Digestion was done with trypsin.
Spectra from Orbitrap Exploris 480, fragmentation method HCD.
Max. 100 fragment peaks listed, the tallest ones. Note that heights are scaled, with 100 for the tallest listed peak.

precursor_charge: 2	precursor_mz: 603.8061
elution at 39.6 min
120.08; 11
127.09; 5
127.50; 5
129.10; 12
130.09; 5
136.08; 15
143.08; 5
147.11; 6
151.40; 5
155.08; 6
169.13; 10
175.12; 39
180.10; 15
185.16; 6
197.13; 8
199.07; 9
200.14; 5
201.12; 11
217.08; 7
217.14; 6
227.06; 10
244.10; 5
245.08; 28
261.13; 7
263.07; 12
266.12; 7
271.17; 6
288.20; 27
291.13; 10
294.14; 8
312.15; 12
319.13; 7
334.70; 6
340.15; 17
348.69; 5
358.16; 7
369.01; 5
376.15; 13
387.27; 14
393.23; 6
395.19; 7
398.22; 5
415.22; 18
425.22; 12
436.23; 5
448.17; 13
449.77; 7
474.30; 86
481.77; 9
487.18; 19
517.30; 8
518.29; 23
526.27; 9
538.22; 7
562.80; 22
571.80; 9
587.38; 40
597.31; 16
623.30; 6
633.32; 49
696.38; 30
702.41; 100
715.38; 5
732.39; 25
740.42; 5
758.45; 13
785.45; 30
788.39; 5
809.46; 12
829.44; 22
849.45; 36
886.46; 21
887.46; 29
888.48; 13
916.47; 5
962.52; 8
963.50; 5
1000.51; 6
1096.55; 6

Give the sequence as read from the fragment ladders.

Taking the precursor at m/z 603.8061 with its charge of 2+, we get a neutral mass of 1205.598 Da.

y ions in order from the C-terminus, measured from water plus a proton (19.018):
y1 175.12: +156.10 = R
y2 288.20: +113.08 = L/I
y3 387.27: +99.07 = V
y4 474.30: +87.03 = S
y5 587.38: +113.08 = L/I
y6 702.41: +115.03 = D
y7 849.45: +147.04 = M(+15.99)
y8 962.52: +113.07 = L/I
From the final y ion to the full peptide (MH+): 244.08 = tentatively D + E, or M(+15.99) + P, order unknown

b series, N-terminal residue first, counted from a proton (1.007):
b2 245.08: +244.07 = tentatively D + E, or M(+15.99) + P, order unknown
b3 358.16: +113.08 = L/I

These steps get as far as [gap 244.07]LM(+15.99)DLSVLR, leaving the gaps open. I and L are not distinguished.

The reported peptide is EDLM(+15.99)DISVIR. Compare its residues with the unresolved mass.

244.07 = ED (calculated 244.070)
The whole peptide comes to 1205.596 Da, against 1205.598 measured.

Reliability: high
Annotated peaks: 175.12: y1 +R, 288.20: y2 +I, 387.27: y3 +V, 474.30: y4 +S, 587.38: y5 +I, 702.41: y6 +D, 849.45: y7 +M(+15.99), 425.22: y7++, 962.52: y8 +L, 481.77: y8++, 245.08: b2 +ED, 358.16: b3 +L, 271.17: y2-NH3, 449.77: y8-CH4SO++, 227.06: b2-H2O, 340.15: b3-H2O, 487.18: b4-H2O, 217.08: a2, 571.80: prec-CH4SO++, 201.12: int. IS, 261.13: int. LM(+15.99), 263.07: int. M(+15.99)D, 376.15: int. DLM(+15.99)